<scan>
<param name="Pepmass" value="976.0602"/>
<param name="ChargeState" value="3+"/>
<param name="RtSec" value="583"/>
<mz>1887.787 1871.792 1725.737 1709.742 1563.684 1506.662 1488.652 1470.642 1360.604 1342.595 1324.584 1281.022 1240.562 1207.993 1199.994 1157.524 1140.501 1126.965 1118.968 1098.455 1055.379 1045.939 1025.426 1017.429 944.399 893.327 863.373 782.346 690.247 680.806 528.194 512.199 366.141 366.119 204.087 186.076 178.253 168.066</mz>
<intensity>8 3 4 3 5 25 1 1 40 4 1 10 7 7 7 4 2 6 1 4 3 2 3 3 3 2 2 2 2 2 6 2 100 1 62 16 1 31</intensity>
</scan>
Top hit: not identified

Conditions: The specimen is from Homo sapiens. Enzymatic digestion was performed using trypsin. Instrument: Orbitrap Fusion Lumos (fragmentation by HCD).